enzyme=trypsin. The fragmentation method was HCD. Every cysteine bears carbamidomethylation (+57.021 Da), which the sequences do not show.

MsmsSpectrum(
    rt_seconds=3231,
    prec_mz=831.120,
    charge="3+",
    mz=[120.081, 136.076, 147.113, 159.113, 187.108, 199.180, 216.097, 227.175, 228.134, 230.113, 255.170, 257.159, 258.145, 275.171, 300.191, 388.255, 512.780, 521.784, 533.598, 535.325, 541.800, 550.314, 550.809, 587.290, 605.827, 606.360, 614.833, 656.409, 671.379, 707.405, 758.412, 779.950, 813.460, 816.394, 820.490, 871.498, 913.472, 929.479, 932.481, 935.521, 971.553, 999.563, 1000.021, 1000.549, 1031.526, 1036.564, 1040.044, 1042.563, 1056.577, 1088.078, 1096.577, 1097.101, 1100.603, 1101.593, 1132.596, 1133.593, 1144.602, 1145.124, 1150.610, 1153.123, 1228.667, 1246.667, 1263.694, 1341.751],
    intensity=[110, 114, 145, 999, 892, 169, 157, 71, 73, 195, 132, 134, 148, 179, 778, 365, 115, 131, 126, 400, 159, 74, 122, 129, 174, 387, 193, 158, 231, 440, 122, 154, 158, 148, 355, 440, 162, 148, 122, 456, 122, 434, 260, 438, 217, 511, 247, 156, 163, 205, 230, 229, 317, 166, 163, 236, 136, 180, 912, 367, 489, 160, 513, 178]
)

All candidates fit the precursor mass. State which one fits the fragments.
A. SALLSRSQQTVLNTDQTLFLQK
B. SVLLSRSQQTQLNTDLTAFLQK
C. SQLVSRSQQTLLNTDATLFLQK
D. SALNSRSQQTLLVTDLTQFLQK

It is B, SVLLSRSQQTQLNTDLTAFLQK. Matched b and y ions by option: 5 for A, 25 for B, 15 for C and 4 for D.

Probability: 99%
Peak identities: 120.08 is immonium F, 147.11 is y1, 159.11 is a2, 187.11 is b2, 199.18 is internal-LL-28, 216.10 is internal-SQ, 227.18 is internal-LL, 228.13 is internal-LN, 230.11 is internal-QT, 257.16 is y2-18, 258.15 is y2-17, 275.17 is y2, 300.19 is b3, 388.26 is y3, 535.33 is y4, 541.80 is b10-18^2, 550.81 is b10^2, 605.83 is b11-18^2, 606.36 is y5, 614.83 is b11^2, 656.41 is b6, 671.38 is b12^2, 707.41 is y6, 820.49 is y7, 871.50 is b8, 935.52 is y8, 999.56 is b9, 1031.53 is y18-17^2, 1036.56 is y9, 1040.04 is y18^2, 1088.08 is y19-17^2, 1096.58 is y19^2, 1100.60 is b10, 1132.60 is y10-18, 1133.59 is y10-17, 1144.60 is y20-17^2, 1150.61 is y10, 1153.12 is y20^2, 1228.67 is b11, 1246.67 is y11-17, 1263.69 is y11, 1341.75 is b12